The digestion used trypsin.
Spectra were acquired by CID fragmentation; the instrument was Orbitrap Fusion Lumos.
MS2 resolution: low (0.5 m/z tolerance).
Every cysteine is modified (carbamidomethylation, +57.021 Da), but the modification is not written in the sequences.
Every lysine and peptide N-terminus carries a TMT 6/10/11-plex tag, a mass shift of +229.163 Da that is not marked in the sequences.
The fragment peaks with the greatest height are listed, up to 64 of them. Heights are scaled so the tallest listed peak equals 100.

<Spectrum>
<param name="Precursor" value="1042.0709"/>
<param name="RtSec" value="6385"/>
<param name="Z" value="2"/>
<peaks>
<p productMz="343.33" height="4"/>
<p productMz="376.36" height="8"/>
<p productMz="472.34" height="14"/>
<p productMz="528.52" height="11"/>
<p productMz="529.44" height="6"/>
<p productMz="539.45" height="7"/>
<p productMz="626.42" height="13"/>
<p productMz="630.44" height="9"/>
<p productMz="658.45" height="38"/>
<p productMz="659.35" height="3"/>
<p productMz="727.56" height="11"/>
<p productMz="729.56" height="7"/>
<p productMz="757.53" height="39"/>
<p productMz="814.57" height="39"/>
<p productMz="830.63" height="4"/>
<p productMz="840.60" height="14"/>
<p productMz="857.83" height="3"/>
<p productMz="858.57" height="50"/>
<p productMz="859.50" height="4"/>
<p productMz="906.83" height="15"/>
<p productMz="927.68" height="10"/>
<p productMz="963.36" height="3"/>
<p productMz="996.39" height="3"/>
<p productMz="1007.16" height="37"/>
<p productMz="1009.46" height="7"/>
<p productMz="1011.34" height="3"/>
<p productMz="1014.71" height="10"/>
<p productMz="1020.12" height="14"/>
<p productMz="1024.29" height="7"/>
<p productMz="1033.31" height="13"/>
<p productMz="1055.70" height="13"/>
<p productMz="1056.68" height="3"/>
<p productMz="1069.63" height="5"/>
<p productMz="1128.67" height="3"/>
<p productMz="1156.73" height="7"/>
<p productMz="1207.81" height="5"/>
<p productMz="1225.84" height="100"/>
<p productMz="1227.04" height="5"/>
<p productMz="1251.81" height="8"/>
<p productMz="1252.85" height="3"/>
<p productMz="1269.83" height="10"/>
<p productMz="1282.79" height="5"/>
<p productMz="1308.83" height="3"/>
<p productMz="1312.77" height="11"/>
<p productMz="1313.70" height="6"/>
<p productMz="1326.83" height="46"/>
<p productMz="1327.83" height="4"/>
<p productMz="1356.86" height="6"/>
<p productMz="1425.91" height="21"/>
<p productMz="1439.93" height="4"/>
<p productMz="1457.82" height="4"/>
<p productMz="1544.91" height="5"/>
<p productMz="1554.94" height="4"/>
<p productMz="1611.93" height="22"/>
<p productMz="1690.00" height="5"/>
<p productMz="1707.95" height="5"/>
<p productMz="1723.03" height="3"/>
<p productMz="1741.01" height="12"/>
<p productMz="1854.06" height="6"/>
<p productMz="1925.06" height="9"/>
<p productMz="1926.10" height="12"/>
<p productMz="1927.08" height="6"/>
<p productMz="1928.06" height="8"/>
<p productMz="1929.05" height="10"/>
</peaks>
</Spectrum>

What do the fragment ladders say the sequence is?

The precursor is at m/z 1042.0709, its charge is 2+, and its neutral mass is 2082.127 Da.

y ladder, read from the C-terminal end, beginning with water plus a proton (19.018):
y1 376.36: +357.34 = K(+229.16)
y2 539.45: +163.09 = Y
y3 626.42: +86.97 = S
y4 727.56: +101.14 = T
y5 814.57: +87.01 = S
y6 927.68: +113.11 = L/I
y7 1014.71: +87.03 = S
y9 1225.84: +211.13 = a gap (could be N + P, in either order)
y10 1326.83: +100.99 = T
y11 1425.91: +99.08 = V
y12 1554.94: +129.03 = E
y13 1611.93: +56.99 = G
y14 1741.01: +129.08 = E
From the end of the y ladder to the whole peptide (MH+): 342.12 = L/I with the terminal +229.16

b ions: N-terminus first, starting mass one proton (1.007):
b1 343.33: +342.32 = L/I with the terminal +229.16
b2 472.34: +129.01 = E
b3 529.44: +57.10 = G
b4 658.45: +129.01 = E
b5 757.53: +99.08 = V
b6 858.57: +101.04 = T
b8 1069.63: +211.06 = a gap (could be N + P, in either order)
b9 1156.73: +87.10 = S
b10 1269.83: +113.10 = L/I
b11 1356.86: +87.03 = S
b12 1457.82: +100.96 = T
b13 1544.91: +87.09 = S
b14 1707.95: +163.04 = Y
From the last b ion to the whole peptide (MH+, less water): 357.17 = K(+229.16)

Putting the steps together: LEGEVT(211.06 Da)SLSTSYK. This is not a full sequence. Each L may be isoleucine.

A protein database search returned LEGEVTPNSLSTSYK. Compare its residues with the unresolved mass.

Gap 211.06 -> PN (211.096)
Total: 2082.125 Da calculated, 2082.127 Da from the precursor.

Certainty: 99%
Annotated peaks: 343.33 is b1 | 376.36 is y1 | 472.34 is b2 | 529.44 is b3 | 539.45 is y2 | 626.42 is y3 | 630.44 is a4 | 658.45 is b4 | 659.35 is b4 M+1 | 727.56 is y4 | 729.56 is a5 | 757.53 is b5 | 814.57 is y5 | 830.63 is a6 | 840.60 is b6-H2O | 858.57 is b6 | 859.50 is b6 M+1 | 927.68 is y6 | 1014.71 is y7 | 1033.31 is p-H2O^2 | 1069.63 is b8 | 1156.73 is b9 | 1207.81 is y9-H2O | 1225.84 is y9 | 1227.04 is y9 M+1 | 1251.81 is b10-H2O | 1269.83 is b10 | 1308.83 is y10-H2O | 1326.83 is y10 | 1327.83 is y10 M+1 | 1356.86 is b11 | 1425.91 is y11 | 1439.93 is b12-H2O | 1457.82 is b12 | 1544.91 is b13 | 1554.94 is y12 | 1611.93 is y13 | 1690.00 is b14-H2O | 1707.95 is b14 | 1723.03 is y14-H2O | 1741.01 is y14